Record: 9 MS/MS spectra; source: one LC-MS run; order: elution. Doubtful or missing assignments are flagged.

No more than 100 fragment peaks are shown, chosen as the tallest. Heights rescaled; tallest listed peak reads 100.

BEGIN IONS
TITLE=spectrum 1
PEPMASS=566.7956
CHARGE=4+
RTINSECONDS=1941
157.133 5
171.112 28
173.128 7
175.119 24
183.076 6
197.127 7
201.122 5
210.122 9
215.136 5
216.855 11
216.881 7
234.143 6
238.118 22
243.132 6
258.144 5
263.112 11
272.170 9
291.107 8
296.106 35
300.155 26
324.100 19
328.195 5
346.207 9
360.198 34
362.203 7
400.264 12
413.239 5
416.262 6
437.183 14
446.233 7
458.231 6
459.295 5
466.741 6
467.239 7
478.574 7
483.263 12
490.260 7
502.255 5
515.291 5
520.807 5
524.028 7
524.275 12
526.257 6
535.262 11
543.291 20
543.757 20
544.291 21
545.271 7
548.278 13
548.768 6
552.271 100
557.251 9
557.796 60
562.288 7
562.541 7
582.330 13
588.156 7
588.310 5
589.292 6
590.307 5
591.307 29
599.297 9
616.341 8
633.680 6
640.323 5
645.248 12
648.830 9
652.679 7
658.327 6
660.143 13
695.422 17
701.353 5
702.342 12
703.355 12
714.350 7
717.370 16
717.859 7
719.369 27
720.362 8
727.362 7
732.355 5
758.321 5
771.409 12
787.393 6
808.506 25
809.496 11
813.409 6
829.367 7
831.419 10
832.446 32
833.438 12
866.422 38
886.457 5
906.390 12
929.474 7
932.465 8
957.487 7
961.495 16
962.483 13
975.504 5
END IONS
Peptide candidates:
1. [Acetyl]-EHGPVGLVHVGAHTNTTDKPR (medium)
Fragment assignments: y1 175.119, y4 2+ 258.144, y2 272.170, b2-H2O 291.107, y5-NH3 2+ 300.155, y3 400.264, y8-NH3 2+ 458.231, y8 2+ 466.741, b14 3+ 478.574, y4 515.291, y20 4+ 524.028, y20 4+ iso1 524.275, y9-H2O 2+ 526.257, y9 2+ 535.262, prec-H2O 4+ 562.288, prec-NH3 4+ 562.541, y11-H2O 2+ 590.307, y11 2+ 599.297, y5 616.341, y18 3+ 633.680, y12-NH3 2+ 640.323, y12 2+ 648.830, y19 3+ 652.679, b7-H2O 714.350, b14 2+ 717.370, b7 732.355, b8-H2O 813.409, y7 831.419, b17-H2O 2+ 866.422, y8 932.465

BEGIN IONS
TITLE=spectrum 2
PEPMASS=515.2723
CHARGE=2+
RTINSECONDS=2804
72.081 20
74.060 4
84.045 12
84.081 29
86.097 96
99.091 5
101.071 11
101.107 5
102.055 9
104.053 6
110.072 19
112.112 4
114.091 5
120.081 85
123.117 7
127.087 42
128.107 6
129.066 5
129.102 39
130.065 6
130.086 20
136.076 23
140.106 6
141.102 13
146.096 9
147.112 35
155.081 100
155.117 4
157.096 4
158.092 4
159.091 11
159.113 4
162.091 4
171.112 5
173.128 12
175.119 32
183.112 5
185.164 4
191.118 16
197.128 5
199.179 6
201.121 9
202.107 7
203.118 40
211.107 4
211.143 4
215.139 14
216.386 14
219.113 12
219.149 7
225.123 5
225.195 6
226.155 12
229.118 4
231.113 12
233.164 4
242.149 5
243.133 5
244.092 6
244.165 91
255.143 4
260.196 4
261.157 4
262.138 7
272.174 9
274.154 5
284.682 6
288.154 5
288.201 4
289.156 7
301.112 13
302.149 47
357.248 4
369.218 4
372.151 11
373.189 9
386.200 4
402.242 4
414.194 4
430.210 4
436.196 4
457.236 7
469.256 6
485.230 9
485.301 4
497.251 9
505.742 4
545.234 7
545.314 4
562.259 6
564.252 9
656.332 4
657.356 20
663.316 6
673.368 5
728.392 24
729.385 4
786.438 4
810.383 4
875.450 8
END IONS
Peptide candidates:
1. [Delta:H(2)C(2)]-AGFAGDQIPK (fairly high)
Mods: an acetaldehyde adduct on the N-terminus; Backbone bonds with an ion: 8 of 9
Fragment assignments: imm(Q-NH3) 84.045, imm(K-NH3) 84.081, imm(L/I) 86.097, imm(Q) 101.071, imm(K) 101.107, imm(F) 120.081, a2 127.087, int AG 129.066, y1-H2O 129.102, y1-NH3 130.086, y1 147.112, b2 155.081, int FA-CO 191.118, int IP 211.143, int FA 219.113, y2-H2O 226.155, int QI 242.149, int DQ 244.092, y2 244.165, a3 274.154, int GDQ 301.112, b3 302.149, y3 357.248, int AGDQ 372.151, b4 373.189, int GDQI 414.194, b5 430.210, b6 545.234, y6 657.356, y7 728.392

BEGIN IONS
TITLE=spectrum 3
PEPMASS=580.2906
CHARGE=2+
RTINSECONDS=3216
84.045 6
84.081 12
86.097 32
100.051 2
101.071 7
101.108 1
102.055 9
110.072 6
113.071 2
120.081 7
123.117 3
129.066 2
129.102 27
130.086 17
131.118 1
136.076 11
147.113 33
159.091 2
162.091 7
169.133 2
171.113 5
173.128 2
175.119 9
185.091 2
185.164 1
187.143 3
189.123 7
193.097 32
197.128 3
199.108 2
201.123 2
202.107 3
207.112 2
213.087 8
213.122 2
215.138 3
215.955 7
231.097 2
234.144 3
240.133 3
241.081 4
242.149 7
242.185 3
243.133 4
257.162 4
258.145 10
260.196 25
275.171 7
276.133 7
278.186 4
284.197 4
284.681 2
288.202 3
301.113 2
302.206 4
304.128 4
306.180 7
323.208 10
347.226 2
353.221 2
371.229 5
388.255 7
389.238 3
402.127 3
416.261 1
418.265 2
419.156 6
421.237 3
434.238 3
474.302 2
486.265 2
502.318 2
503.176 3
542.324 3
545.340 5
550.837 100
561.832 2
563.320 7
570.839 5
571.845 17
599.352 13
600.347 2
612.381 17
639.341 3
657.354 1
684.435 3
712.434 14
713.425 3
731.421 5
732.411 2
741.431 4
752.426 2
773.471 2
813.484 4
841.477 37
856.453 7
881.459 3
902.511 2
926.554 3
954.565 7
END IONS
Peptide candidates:
1. [Delta:H(2)C(2)]-YNDEPVQIR (medium)
Fragment assignments: imm(E-H2O) 84.045, imm(L/I) 86.097, imm(Q) 101.071, imm(E) 102.055, imm(Y) 136.076, a1 162.091, y1 175.119, a2 276.133, y2 288.202, b2 304.128, b3-NH3 402.127, y3 416.261, b3 419.156, y5 612.381, y6 741.431, y7 856.453

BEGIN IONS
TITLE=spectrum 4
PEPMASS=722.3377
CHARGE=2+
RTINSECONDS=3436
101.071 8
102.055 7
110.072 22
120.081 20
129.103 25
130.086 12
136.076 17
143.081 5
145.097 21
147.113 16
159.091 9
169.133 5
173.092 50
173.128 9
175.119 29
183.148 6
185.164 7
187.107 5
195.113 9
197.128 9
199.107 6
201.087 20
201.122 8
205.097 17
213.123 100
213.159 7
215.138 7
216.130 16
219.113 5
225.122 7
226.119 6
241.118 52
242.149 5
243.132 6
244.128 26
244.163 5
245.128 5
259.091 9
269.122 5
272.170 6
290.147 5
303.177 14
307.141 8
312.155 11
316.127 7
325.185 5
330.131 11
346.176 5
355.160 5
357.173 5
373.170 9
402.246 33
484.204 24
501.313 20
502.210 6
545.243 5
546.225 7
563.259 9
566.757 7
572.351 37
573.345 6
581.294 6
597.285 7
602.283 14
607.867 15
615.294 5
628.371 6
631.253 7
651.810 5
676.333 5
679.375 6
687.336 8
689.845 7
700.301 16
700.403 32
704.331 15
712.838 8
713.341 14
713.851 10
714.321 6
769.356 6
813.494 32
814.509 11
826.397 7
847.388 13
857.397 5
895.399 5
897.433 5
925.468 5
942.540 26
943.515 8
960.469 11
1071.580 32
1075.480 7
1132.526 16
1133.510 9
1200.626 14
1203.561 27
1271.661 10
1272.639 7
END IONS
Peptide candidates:
1. [Delta:H(2)C(2)]-DVAGDIFHQQC[Carbamidomethyl]K (fairly high)
Mods: an acetaldehyde adduct on the N-terminus and carbamidomethylation on C11; Backbone bonds with an ion: 9 of 11; Organism: Mus musculus
Fragment assignments: imm(Q) 101.071, imm(H) 110.072, imm(F) 120.081, y1-H2O 129.103, y1-NH3 130.086, y1 147.113, a2 213.123, b2 241.118, y2 307.141, b3 312.155, int AGDI 357.173, b5 484.204, y4-NH3 546.225, y4 563.259, y9 2+ 566.757, b6 597.285, y10 2+ 602.283, y11 2+ 651.810, prec-H2O 2+ 713.341, y6 847.388, y7 960.469, y8 1075.480, y9 1132.526, y10 1203.561

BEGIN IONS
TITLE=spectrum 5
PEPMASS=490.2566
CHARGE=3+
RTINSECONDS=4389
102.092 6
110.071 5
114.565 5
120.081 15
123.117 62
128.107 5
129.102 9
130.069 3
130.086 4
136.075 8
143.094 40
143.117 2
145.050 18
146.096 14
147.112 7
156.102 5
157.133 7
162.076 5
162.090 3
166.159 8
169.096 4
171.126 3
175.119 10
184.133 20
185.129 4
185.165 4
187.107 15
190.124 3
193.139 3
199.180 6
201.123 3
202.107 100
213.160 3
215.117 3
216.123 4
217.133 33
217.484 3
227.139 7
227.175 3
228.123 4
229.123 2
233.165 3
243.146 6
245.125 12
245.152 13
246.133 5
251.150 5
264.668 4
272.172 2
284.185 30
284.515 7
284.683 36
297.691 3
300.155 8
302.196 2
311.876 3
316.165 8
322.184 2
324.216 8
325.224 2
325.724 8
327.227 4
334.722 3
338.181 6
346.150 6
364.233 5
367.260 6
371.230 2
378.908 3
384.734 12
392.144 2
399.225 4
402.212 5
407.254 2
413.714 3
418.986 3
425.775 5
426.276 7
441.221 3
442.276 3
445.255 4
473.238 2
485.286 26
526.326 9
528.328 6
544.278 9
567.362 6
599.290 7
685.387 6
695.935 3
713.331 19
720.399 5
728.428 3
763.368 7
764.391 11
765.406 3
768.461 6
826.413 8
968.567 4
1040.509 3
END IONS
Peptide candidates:
1. [Delta:H(2)C(2)]-AFALDVINSAHER (medium)
Fragment assignments: imm(H) 110.071, imm(F) 120.081, y1 175.119, a2 217.133, b2 245.125, b3 316.165, y7 2+ 413.714, y3 441.221, b5 544.278, y5 599.290, y6 713.331, y7 826.413, y9 1040.509

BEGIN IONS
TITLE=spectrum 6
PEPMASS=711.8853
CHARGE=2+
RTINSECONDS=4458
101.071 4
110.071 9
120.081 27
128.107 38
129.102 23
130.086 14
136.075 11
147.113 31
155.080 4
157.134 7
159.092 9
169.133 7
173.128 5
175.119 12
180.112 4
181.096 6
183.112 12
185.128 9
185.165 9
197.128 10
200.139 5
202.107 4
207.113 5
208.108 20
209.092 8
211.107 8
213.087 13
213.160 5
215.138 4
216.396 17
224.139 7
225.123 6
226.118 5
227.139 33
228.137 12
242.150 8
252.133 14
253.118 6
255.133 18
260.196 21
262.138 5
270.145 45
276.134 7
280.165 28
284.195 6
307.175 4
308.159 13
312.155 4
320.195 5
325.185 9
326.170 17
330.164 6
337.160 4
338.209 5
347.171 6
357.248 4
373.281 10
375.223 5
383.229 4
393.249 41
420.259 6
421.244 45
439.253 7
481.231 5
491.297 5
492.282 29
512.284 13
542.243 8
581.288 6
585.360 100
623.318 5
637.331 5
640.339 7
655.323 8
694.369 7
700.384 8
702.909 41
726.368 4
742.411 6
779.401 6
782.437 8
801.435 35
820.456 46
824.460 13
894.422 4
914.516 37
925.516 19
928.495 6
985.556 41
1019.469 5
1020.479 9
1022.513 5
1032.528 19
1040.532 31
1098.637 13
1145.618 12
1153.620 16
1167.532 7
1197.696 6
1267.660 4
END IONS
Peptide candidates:
1. [Acetyl]-LNLDTLAQHLDK (medium)
Fragment assignments: imm(Q) 101.071, imm(H) 110.071, a1 128.107, y1-H2O 129.102, y1-NH3 130.086, y1 147.113, a2 242.150, b2-H2O 252.133, b2-NH3 253.118, y2 262.138, b2 270.145, int LDT-H2O 312.155, int LDT 330.164, int AQH 337.160, y3 375.223, b3 383.229, b4-NH3 481.231, y4 512.284, b5-H2O 581.288, y5-NH3 623.318, y5 640.339, b6-H2O 694.369, y7 824.460, y8 925.516, y9-H2O 1022.513, y9 1040.532, y10 1153.620, y11 1267.660

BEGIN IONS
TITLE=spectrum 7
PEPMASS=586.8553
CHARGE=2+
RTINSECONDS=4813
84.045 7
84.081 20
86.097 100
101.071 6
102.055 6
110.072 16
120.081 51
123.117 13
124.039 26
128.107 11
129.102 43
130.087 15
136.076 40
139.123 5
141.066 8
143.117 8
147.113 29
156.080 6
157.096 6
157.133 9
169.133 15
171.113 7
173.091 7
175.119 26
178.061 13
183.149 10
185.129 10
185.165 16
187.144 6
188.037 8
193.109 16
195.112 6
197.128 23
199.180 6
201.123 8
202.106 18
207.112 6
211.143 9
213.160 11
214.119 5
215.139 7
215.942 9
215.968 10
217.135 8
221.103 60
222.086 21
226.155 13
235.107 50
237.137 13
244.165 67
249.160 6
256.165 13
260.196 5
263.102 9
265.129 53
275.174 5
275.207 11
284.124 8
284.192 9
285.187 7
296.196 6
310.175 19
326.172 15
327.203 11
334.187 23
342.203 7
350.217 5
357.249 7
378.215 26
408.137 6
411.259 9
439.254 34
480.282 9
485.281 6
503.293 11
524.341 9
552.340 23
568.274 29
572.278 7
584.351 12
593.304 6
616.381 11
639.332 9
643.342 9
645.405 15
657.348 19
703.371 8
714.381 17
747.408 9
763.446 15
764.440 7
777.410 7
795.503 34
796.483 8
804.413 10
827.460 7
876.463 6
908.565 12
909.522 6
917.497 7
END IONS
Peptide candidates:
1. [Delta:H(2)C(2)]-THLPIDLLPK (medium)
Fragment assignments: imm(K-NH3) 84.081, imm(L/I) 86.097, imm(H) 110.072, y1-H2O 129.102, y1-NH3 130.087, y1 147.113, y2-H2O 226.155, a2 237.137, y2 244.165, b2 265.129, int PID 326.172, int IDL 342.203, a3 350.217, y3 357.249, b3 378.215, int LPID 439.254, int PIDLL 552.340, b6 703.371, y7 795.503, y8 908.565

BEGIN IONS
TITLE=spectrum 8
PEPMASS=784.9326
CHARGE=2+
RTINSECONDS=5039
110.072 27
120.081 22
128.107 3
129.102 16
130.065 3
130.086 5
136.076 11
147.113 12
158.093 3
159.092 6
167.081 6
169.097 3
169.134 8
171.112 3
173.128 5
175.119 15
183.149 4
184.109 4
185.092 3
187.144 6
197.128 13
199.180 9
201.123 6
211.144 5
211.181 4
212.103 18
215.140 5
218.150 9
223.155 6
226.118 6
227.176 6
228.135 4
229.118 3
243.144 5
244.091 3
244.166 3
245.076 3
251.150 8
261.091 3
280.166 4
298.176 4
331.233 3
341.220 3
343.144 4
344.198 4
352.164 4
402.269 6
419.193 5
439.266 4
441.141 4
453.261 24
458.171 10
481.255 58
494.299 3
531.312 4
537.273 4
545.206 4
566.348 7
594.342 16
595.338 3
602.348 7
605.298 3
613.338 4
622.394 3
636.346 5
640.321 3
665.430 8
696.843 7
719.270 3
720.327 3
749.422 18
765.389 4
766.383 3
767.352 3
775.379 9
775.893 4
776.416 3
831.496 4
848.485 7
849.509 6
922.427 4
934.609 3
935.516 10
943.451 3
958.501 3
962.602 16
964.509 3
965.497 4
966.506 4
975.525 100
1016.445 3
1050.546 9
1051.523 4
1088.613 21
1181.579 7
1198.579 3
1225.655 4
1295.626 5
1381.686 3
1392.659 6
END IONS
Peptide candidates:
1. [Delta:H(2)C(2)]-LGFHLPLEVAYQR (fairly high)
Mods: an acetaldehyde adduct on the N-terminus; Backbone bonds with an ion: 8 of 12; Organism: Mus musculus
Fragment assignments: imm(H) 110.072, imm(F) 120.081, imm(Y) 136.076, y1-NH3 158.093, a2 169.134, int VA 171.112, y1 175.119, int LP-CO 183.149, b2 197.128, int EV-CO 201.123, int LP 211.144, int HL-CO 223.155, int EV 229.118, int HL 251.150, b3 344.198, a4 453.261, b4 481.255, y4 537.273, a5 566.348, b5 594.342, y10 2+ 613.338, y5 636.346, y6 765.389, prec-NH3 2+ 776.416, y8-NH3 958.501, y8 975.525, y9 1088.613

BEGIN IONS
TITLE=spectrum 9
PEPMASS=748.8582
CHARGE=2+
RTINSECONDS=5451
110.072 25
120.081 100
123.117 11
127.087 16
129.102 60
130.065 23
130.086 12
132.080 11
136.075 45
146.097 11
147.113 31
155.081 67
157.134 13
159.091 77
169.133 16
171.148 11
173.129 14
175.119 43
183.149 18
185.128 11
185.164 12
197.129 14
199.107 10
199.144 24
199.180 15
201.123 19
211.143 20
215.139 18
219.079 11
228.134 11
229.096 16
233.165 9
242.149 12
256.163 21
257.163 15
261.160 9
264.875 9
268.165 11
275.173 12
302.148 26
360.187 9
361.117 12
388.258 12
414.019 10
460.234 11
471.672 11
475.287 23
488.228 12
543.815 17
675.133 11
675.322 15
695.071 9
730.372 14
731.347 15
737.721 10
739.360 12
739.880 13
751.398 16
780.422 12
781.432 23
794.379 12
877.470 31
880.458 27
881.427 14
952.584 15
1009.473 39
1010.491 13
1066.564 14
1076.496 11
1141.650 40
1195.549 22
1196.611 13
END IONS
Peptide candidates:
1. [Delta:H(2)C(2)]-AGFWEEFESLQK (fairly high)
Mods: an acetaldehyde adduct on the N-terminus; Backbone bonds with an ion: 9 of 11; Organism: Mus musculus
Fragment assignments: imm(F) 120.081, a2 127.087, y1-H2O 129.102, y1-NH3 130.086, y1 147.113, b2 155.081, imm(W) 159.091, y2 275.173, b3 302.148, y3 388.258, a4 460.234, y4 475.287, b4 488.228, y6 751.398, y7 880.458, y8 1009.473, y9 1195.549

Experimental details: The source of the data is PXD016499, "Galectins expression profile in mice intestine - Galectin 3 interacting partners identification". The sample was taken from Mus musculus. Proteins were digested with trypsin. The fragments were produced by HCD.